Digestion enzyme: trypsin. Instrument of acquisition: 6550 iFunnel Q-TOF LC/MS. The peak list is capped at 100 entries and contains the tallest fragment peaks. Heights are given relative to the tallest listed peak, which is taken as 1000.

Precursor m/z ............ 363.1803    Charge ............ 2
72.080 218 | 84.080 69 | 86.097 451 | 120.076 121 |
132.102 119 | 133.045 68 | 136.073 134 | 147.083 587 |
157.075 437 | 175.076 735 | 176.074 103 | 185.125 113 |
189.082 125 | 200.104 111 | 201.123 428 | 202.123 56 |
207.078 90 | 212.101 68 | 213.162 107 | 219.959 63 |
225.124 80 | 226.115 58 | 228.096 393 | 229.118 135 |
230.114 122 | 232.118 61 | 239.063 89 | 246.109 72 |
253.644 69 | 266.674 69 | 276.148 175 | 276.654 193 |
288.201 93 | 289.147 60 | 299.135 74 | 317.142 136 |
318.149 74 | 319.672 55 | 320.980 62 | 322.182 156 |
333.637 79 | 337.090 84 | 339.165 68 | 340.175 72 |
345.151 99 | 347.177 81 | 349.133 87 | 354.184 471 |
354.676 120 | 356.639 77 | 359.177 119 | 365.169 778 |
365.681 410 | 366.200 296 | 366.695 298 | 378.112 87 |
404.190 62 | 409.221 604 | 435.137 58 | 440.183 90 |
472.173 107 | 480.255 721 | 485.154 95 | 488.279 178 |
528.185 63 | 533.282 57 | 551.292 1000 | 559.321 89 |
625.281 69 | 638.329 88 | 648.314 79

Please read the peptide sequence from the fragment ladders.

The precursor sits at m/z 363.1803 with charge 2+, so the neutral mass is 724.346 Da.

In the y series, reading runs from the C-terminus and begins at water plus a proton (19.018):
y2 322.182: +303.164 = tentatively F + R, order unknown
y3 409.221: +87.039 = S
y4 480.255: +71.034 = A
y5 551.292: +71.037 = A
y6 638.329: +87.037 = S
The last y ion falls 87.02 short of MH+, which corresponds to S

Stepping through the b ions from the N-terminus, beginning from a proton (1.007):
b? 246.109: +245.102 = tentatively M + N, order unknown
b? 317.142: +71.033 = A
Remainder from the last b ion to MH+ minus water: 390.20 = a gap (residues unknown)

Combined: SSAAS[gap 303.164]. These steps give only the mass of each gap.

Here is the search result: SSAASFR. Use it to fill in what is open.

Gap 303.164 -> FR (303.170)
The peptide's calculated mass is 724.350 Da.

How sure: high, 99%
Marked peaks:
212.101 internal SAA-H2O
228.096 b3-H2O
230.114 internal SAA
232.118 y4-NH3++
246.109 b3
276.148 y5++
299.135 b4-H2O
317.142 b4
319.672 y6++
322.182 y2
409.221 y3
480.255 y4
533.282 y5-H2O
551.292 y5
638.329 y6